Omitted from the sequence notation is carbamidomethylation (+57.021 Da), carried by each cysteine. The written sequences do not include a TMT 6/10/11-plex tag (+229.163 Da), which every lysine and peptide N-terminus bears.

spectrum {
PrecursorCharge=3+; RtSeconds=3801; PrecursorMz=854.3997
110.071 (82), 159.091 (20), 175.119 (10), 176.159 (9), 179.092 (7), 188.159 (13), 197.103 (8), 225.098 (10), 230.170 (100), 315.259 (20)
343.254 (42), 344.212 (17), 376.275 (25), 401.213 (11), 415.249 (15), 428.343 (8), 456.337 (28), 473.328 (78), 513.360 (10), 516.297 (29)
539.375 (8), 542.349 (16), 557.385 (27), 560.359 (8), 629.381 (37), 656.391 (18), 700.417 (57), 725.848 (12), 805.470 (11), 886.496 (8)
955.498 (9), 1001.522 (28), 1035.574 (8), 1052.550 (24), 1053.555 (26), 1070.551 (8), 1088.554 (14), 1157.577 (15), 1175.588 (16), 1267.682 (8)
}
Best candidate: NATLAWDSSHS(+79.97)SIQNS(+79.97)PK
Est. probability: 60%
Also possible: NATLAWDSSHSS(+79.97)IQNS(+79.97)PK, 35%
From protein: ATP-binding cassette sub-family C member 5 (ABCC5, O15440) | Species: Homo sapiens | Neutral mass: 2560.177 Da
Peak assignments for the leading candidate: [(376.275, "y1"), (473.328, "y2"), (344.212, "b1"), (415.249, "b2"), (516.297, "b3"), (629.381, "b4"), (700.417, "b5"), (886.496, "b6"), (1001.522, "b7"), (1088.554, "b8"), (1175.588, "b9"), (542.349, "y3-H3PO4"), (656.391, "y4-H3PO4"), (1070.551, "b8-H2O"), (1157.577, "b9-H2O"), (197.103, "internal SH-CO"), (225.098, "internal SH"), (110.071, "imm(H)"), (159.091, "imm(W)"), (230.170, "whole tag")]

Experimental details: The sample material stems from Homo sapiens. Conditions of this sample: strain: KKU-100; material: biliary tract cancer cells; extract: IMAC phosphopeptide enrichment. Proteolytic enzyme: trypsin. The data come from Q Exactive.